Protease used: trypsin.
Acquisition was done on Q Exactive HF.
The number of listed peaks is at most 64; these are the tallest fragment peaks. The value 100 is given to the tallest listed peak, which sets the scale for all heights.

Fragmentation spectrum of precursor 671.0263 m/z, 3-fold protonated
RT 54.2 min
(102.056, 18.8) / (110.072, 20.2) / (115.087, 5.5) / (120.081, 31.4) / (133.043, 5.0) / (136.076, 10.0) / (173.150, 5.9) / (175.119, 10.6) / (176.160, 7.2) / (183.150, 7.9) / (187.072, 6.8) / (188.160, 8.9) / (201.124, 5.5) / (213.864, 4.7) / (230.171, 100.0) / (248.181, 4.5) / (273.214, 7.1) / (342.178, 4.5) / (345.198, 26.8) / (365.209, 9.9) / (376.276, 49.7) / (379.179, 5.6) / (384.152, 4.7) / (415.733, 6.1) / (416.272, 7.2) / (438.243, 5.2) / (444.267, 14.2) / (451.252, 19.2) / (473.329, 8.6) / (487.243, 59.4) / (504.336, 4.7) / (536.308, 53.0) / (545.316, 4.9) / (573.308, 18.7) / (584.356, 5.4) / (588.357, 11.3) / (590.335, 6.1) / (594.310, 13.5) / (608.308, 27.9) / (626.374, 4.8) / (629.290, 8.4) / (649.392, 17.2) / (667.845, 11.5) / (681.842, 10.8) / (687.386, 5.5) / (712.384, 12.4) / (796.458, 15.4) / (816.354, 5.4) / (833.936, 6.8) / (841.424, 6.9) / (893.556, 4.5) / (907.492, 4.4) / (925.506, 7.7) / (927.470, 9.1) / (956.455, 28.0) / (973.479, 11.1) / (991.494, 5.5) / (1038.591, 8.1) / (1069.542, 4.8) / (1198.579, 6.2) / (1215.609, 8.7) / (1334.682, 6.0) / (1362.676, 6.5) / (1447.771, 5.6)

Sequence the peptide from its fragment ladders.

Precursor m/z = 671.0263, charge = 3+, neutral mass = 2010.057 Da.

y series read C-terminus first; origin at water plus a proton (19.018):
y1 376.276: +357.258 = K(+229.16)
y2 536.308: +160.032 = C(+57.02)
y3 649.392: +113.084 = L/I
y4 796.458: +147.066 = F
y5 925.506: +129.048 = E
y6 1038.591: +113.085 = L/I
Intact peptide (MH+) less the final y ion: 972.47 = a gap (residues unknown)

We read the b series from the N-terminus, starting from a proton (1.007):
b1 345.198: +344.191 = D with the terminal +229.16
b2 444.267: +99.069 = V
b3 573.308: +129.041 = E
b 973.479: +400.171 = a gap (residues unknown)
b 1215.609: +242.130 = possibly E + L/I (order not shown)
b 1362.676: +147.067 = F
(MH+ - H2O) less the final b ion: 630.38 = a gap (residues unknown)

Reading, N- to C-terminus: (tmt)-DVE(400.171 Da)LEFLC(cam)K(tmt) (unresolved stretches are given as masses). Read L as L or I.

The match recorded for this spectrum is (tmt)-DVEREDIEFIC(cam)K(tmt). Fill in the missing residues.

- RED: calculated 400.171, observed 400.171
Calculated mass 2010.050 Da; observed 2010.057 Da.

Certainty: confident
Identified fragments: 102.056 = immonium E, 120.081 = immonium F, 133.043 = immonium C(cam), 230.171 = tag ion, 345.198 = b1, 365.209 = b4++, 376.276 = y1, 416.272 = a2, 444.267 = b2, 487.243 = b6++, 536.308 = y2, 545.316 = a3, 573.308 = b3, 608.308 = b8++, 649.392 = y3, 681.842 = b9++, 712.384 = b4-NH3, 796.458 = y4, 833.936 = y11++, 841.424 = b5-NH3, 907.492 = y5-H2O, 925.506 = y5, 956.455 = b6-NH3, 973.479 = b6, 1038.591 = y6, 1069.542 = b7-NH3, 1198.579 = b8-NH3, 1215.609 = b8, 1334.682 = a9, 1362.676 = b9